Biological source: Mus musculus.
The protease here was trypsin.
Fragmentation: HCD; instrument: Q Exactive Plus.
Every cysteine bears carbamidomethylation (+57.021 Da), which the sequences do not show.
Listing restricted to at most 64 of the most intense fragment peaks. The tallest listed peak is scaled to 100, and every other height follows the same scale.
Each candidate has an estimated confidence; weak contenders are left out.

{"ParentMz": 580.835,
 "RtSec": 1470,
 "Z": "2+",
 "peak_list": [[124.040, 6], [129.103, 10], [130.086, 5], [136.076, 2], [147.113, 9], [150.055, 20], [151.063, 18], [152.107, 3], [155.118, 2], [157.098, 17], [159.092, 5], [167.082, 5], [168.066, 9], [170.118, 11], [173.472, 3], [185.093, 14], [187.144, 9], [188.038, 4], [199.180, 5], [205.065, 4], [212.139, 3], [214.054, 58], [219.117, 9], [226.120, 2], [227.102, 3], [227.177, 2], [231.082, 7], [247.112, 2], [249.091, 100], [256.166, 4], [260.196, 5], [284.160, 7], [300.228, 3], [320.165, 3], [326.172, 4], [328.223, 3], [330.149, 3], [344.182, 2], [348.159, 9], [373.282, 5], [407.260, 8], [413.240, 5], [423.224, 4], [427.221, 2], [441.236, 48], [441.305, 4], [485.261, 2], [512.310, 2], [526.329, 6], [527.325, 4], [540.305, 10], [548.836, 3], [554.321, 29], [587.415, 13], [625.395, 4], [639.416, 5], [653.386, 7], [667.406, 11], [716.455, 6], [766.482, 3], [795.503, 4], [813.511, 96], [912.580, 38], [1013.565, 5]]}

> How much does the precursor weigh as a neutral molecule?
It is 1159.655 Da, since (m/z − 1.00728) × 2 gives that value.

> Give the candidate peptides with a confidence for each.
TM[Oxidation]VPEK[hydroxyisobutyryl]LLK
P(correct): 90%

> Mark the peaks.
* 249.091 = b2
* 813.511 = y6
* 441.236 = int(PEK[hydroxyisobutyryl])
* 912.580 = y7
* 554.321 = int(PEK[hydroxyisobutyryl]L)
* 185.093 = b2-CH4SO
* 587.415 = y4
* 667.406 = int(PEK[hydroxyisobutyryl]LL)
* 129.103 = y1-H2O
* 540.305 = int(VPEK[hydroxyisobutyryl])
* 147.113 = y1
* 219.117 = int(M[Oxidation]V-CO)
* 348.159 = b3
* 407.260 = y6^2
* 284.160 = b3-CH4SO
* 231.082 = b2-H2O
* 716.455 = y5
* 199.180 = int(LL-CO)
* 260.196 = y2
* 373.282 = y3
* 130.086 = y1-NH3
* 326.172 = int(VPE)
* 441.305 = int(K[hydroxyisobutyryl]LL)
* 423.224 = int(PEK[hydroxyisobutyryl]-H2O)
* 795.503 = y6-H2O
* 328.223 = int(K[hydroxyisobutyryl]L)
* 227.102 = int(PE)
* 300.228 = int(K[hydroxyisobutyryl]L-CO)
* 548.836 = precursor-CH4SO^2
* 320.165 = a3
* 330.149 = b3-H2O
* 344.182 = int(EK[hydroxyisobutyryl])
* 247.112 = int(M[Oxidation]V)
* 227.177 = int(LL)